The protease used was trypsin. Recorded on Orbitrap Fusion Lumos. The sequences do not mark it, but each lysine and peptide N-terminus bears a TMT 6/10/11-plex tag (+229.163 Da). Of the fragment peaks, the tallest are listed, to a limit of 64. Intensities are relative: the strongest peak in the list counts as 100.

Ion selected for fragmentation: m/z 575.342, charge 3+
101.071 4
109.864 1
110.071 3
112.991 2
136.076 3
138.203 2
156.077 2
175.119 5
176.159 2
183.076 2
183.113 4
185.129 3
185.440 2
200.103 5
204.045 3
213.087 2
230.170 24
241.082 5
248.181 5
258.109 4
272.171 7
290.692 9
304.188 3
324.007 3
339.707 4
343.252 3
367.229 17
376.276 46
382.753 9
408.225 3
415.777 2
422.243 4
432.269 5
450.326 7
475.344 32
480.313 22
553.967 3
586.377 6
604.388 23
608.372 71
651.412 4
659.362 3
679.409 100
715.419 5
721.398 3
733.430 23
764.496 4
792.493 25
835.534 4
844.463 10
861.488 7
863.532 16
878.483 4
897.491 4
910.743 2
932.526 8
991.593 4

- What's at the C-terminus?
  Residue: lysine (K).

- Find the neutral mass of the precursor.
  1723.004 Da, found by subtracting 1.00728 from the m/z and multiplying the difference by 3.

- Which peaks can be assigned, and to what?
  {"101.07": "immonium Q", "110.07": "immonium H", "185.13": "internal AL", "200.10": "internal QA", "230.17": "tag ion", "258.11": "internal QE", "367.23": "b1", "376.28": "y1", "422.24": "y5-H2O++", "432.27": "b6++", "475.34": "y2", "480.31": "b2", "586.38": "y3-H2O", "604.39": "y3", "608.37": "b3", "651.41": "a4", "679.41": "b4", "715.42": "y4-H2O", "733.43": "y4", "764.50": "a5", "792.49": "b5", "835.53": "a6", "844.46": "y5-NH3", "861.49": "y5", "863.53": "b6", "932.53": "y6", "991.59": "b7"}

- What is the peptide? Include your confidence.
  HLQALAQEEVK
Est. probability: 0.99

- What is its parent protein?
  ALS2 C-terminal-like protein (ALS2CL, A0A8I3RYQ3), residues 816 to 826; it is shared, with other genes numbering 1.

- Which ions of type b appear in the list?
  b1, b2, b3, b4, b5, b6 and b7.